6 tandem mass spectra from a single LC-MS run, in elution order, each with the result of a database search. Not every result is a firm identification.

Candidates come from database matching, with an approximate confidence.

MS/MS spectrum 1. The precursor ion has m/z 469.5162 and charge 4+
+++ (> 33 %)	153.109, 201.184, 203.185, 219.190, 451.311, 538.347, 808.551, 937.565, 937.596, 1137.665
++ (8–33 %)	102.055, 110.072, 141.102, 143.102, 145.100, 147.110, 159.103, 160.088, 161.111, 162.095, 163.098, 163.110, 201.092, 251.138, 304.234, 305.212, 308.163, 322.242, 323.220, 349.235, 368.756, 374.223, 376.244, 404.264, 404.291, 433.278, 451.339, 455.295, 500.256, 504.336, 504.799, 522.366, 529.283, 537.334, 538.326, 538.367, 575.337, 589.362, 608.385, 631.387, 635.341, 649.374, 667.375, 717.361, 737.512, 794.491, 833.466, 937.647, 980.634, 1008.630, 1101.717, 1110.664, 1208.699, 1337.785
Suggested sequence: [+304.2054]-K[+304.2054]AEAEAESK[+304.2054]
Reliability: fairly high, 90%
Theoretical neutral mass: 1874.0877 Da
Fragment ions:
451.311: y1
1137.665: b5
937.596: b3
808.551: b2
538.347: y2
737.512: b1
305.212: cleaved tag
1208.699: b6
1008.630: b4
649.374: y3-H2O
102.055: Imm-E
980.634: a4

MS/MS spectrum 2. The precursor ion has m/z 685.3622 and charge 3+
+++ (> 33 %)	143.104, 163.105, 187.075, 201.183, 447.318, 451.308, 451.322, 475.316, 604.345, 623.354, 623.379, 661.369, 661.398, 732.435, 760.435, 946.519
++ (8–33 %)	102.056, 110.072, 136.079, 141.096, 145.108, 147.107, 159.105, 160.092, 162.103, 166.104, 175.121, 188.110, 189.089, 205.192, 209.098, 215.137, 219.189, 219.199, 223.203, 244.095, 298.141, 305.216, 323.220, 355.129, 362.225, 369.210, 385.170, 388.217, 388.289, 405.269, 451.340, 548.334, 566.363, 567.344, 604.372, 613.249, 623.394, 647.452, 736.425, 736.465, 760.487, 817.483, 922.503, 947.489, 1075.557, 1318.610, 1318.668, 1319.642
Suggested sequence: [+304.2054]-GLEGVGEEGGEIGDK[+304.2054]
Reliability: high, 98%
Theoretical neutral mass: 2053.0789 Da
Fragment ions:
451.322: y1
661.369: b4
475.316: b2
946.519: b7
623.379: y3
447.318: a2
817.483: b6
1075.557: b8
305.216: cleaved tag
244.095: internal EGG
922.503: y6
1318.668: b11
102.056: Imm-E
604.372: b3
736.465: y4
548.334: y2-H2O

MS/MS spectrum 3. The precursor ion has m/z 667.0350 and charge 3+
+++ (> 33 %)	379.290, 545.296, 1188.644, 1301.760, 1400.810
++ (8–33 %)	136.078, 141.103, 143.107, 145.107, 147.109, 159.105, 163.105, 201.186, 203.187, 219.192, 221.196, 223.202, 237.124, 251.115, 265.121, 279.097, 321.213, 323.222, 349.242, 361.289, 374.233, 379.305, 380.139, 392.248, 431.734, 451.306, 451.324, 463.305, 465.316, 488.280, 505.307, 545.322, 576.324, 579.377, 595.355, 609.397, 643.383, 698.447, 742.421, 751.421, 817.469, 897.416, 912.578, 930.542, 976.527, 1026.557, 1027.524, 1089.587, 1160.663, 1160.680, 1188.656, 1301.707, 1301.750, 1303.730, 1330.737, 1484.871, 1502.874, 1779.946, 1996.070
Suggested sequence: no reliable match

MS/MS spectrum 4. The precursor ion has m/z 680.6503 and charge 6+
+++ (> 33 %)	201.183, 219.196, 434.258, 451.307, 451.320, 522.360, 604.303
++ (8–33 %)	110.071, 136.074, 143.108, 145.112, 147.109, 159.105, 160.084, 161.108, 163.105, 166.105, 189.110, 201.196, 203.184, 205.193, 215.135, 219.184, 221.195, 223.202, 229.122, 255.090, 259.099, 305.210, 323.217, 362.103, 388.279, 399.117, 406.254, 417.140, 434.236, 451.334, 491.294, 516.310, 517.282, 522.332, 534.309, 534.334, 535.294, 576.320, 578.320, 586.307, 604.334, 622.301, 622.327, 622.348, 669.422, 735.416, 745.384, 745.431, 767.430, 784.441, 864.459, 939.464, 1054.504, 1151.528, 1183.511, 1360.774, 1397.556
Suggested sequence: [+304.2054]-ETSIEGDDMDLVEGNYK[+304.2054]DDNDDTDDFAK[+304.2054]
Reliability: fairly high, 90%
Theoretical neutral mass: 4077.8889 Da
Fragment ions:
522.360: y2
451.320: y1
434.258: b1
604.334: b3-H2O
622.327: b3
735.416: b4
1151.528: b8
535.294: b2
305.210: cleaved tag
784.441: y4
669.422: y3
864.459: b5
136.074: Imm-Y
362.103: internal DDM
406.254: a1
767.430: y4-NH3

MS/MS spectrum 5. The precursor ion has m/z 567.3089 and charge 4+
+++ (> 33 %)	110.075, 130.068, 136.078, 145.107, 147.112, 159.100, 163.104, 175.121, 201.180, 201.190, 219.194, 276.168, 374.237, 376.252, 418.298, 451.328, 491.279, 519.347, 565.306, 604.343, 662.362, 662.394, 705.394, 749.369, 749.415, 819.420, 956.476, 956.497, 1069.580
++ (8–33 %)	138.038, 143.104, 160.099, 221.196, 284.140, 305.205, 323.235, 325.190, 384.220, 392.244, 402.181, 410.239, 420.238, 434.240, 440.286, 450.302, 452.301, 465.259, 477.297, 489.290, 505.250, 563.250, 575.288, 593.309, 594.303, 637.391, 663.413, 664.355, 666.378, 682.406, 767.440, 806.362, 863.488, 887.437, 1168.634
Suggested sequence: [+304.2054]-WVDNHLVHVLSPNIYR
Reliability: medium, 80%
Not ruled out: other (very low, 20%)
Fragment ions:
136.078: Imm-Y
819.420: b4
956.497: b5
705.394: b3
1069.580: b6
662.362: y5
565.306: y4
175.121: y1
1168.634: b7
434.240: y3-NH3

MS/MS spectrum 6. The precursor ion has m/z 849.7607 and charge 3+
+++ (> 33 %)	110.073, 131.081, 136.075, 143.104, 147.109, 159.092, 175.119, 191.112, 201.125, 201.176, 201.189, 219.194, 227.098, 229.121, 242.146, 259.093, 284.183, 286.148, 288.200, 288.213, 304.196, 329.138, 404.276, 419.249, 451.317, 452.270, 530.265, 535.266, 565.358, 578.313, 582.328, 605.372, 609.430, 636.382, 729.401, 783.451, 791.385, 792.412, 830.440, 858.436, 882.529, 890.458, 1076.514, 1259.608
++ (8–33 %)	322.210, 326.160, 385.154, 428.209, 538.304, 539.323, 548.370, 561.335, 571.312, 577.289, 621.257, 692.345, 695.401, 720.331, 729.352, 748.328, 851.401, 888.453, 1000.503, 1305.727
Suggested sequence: [+304.2054]-NYFEQTDGLVWVVDSSDLR
Reliability: fairly high, 85%
Not ruled out: other (very low, 15%)
Theoretical neutral mass: 2546.2596 Da
Fragment ions:
288.200: y2
890.458: y8
791.385: y7
159.092: Imm-W
582.328: b2
858.436: b4
1259.608: b8
136.075: Imm-Y
175.119: y1
830.440: a4
419.249: b1
530.265: y9-NH3²⁺
729.401: b3
577.289: y5

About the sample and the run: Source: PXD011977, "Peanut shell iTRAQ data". This one is from Arachis hypogaea. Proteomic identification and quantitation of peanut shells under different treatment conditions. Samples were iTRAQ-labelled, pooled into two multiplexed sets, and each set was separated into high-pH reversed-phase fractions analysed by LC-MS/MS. iTRAQ-labelled peptides pooled, fractionated by high-pH (pH 9.8) reversed-phase HPLC on a Prominence system, fractions analysed on a TripleTOF 5600. Conditions of this sample: run type: fraction series; material: shell; extract: high-pH reversed-phase peptide fraction; itraq channels: mixed treatment conditions. The enzyme used for digestion was trypsin. MS/MS acquired on TripleTOF 5600.